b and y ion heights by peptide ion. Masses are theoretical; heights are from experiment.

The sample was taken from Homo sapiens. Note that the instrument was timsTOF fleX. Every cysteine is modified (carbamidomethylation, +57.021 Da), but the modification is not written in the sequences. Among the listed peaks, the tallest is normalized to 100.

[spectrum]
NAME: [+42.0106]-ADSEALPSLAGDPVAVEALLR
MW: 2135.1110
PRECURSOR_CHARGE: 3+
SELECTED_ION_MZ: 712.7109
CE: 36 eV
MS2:
(771.472,10.5) y7
(813.362,19.3) b8
(870.541,92.1) y8
(967.594,100.0) y9
(1082.620,20.2) y10
(1139.642,19.3) y11
(1210.679,21.1) y12

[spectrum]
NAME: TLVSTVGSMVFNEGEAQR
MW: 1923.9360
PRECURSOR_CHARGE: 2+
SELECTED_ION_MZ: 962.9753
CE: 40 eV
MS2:
(950.433,100.0) y8
(975.518,15.1) b10
(1049.501,60.3) y9
(1122.586,83.5) b11
(1180.542,38.4) y10

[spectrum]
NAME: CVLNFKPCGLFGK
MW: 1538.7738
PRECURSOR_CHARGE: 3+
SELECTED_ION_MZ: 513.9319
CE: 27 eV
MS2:
(487.233,84.6) b4
(510.244,100.0) b8²⁺
(697.341,40.0) b12²⁺
(906.487,35.4) y8
(1053.555,36.9) y9

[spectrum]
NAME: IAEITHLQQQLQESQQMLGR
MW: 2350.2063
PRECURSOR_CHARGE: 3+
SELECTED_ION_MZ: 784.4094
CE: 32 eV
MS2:
(819.414,30.9) y7
(906.504,52.9) b8
(938.482,32.3) b16²⁺
(948.457,64.7) y8
(962.987,50.0) y16²⁺
(1019.529,16.2) y17²⁺
(1034.563,100.0) b9
(1060.544,54.4) b18²⁺
(1076.515,44.1) y9
(1084.050,16.2) y18²⁺
(1089.055,67.6) b19²⁺
(1162.621,57.4) b10
(1189.599,16.2) y10

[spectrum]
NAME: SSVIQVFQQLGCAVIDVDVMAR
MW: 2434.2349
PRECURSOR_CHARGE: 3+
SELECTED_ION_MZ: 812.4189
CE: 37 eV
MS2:
(653.318,49.5) y12²⁺
(805.387,39.3) y7
(889.478,45.8) b8
(911.453,58.0) y16²⁺
(918.471,52.3) y8
(1017.536,71.0) b9
(1017.540,43.9) y9
(1025.016,100.0) y18²⁺
(1088.577,12.2) y10
(1130.620,31.8) b10

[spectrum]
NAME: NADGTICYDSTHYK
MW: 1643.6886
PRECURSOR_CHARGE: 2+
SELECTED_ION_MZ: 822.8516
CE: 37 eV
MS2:
(572.267,94.0) b6
(895.361,82.0) b8
(913.405,100.0) y7
(1010.388,50.0) b9
(1073.436,58.0) y8

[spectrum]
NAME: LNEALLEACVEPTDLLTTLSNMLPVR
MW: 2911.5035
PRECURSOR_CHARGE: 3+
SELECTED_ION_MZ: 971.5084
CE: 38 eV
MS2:
(783.425,57.3) b7
(854.462,31.2) b8
(900.482,52.1) y16²⁺
(929.524,13.5) y8
(1014.492,59.4) b9
(1030.032,61.5) y18²⁺
(1030.571,100.0) y9
(1065.550,65.6) y19²⁺
(1113.561,13.5) b10
(1131.619,24.0) y10
(1242.604,56.2) b11
(1244.703,12.5) y11

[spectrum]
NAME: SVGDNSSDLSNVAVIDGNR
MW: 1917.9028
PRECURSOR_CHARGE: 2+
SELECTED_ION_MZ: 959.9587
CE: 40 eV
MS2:
(560.231,100.0) b6
(843.468,19.6) y8
(875.374,87.5) b9
(957.511,85.7) y9
(1044.543,85.7) y10
(1175.517,26.8) b12

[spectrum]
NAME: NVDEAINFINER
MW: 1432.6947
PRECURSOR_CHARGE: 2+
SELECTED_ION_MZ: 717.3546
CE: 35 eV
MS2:
(529.225,12.2) b5
(903.421,11.9) b8
(905.484,24.4) y7
(976.521,100.0) y8
(1016.505,8.1) b9
(1105.564,4.4) y9
(1220.591,19.6) y10

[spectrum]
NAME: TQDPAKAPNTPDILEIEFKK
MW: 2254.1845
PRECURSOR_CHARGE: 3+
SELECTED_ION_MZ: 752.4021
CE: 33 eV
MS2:
(641.325,70.2) b6
(712.362,38.8) b7
(793.445,29.9) y6
(906.529,31.3) y7
(907.507,80.6) y16²⁺
(923.458,14.9) b9
(956.033,41.8) y17²⁺
(990.999,89.6) b18²⁺
(1013.546,79.1) y18²⁺
(1019.614,16.4) y8
(1024.506,100.0) b10
(1077.576,40.3) y19²⁺
(1134.641,53.7) y9